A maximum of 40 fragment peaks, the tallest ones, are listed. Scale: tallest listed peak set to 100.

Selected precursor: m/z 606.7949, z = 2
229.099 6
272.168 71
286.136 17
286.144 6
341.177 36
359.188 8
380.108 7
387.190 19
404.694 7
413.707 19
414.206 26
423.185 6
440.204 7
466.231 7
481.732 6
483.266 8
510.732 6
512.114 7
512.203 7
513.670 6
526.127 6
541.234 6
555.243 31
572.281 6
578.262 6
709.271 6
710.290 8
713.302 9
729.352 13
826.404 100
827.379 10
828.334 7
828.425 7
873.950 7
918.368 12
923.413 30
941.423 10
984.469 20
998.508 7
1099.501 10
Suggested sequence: LDGTPNDLDPR
Estimated probability: 99%
Formula: C50H81N15O20
Error: -2.5 ppm
Bond coverage: 8 of 10
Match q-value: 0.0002
From protein: Glutamine synthetase (glnA3, A0A0H3CCN7)
Location: 112-122
Precursor neutral mass: 1211.575 Da
Peak labels:
229.099 6 unknown
272.168 71 y2+
286.136 17 b3+
286.144 6 unknown
341.177 36 unknown
359.188 8 unknown
380.108 7 unknown
387.190 19 b4+
404.694 7 y7-H2O++
413.707 19 y7++
414.206 26 unknown
423.185 6 unknown
440.204 7 unknown
466.231 7 b5-H2O+
481.732 6 unknown
483.266 8 unknown
510.732 6 unknown
512.114 7 unknown
512.203 7 unknown
513.670 6 unknown
526.127 6 unknown
541.234 6 unknown
555.243 31 internal PNDLD
572.281 6 unknown
578.262 6 unknown
709.271 6 unknown
710.290 8 unknown
713.302 9 b7+
729.352 13 y6+
826.404 100 b8+
827.379 10 unknown
828.334 7 unknown
828.425 7 unknown
873.950 7 unknown
918.368 12 unknown
923.413 30 b9-H2O+
941.423 10 b9+
984.469 20 y9+
998.508 7 unknown
1099.501 10 y10+

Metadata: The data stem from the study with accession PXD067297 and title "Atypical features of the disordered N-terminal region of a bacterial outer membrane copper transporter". Species of origin: Caulobacter vibrioides NA1000. Sample details: strain: NA1000; medium: PYE. Enzyme: trypsin. Analysis was carried out on timsTOF Pro.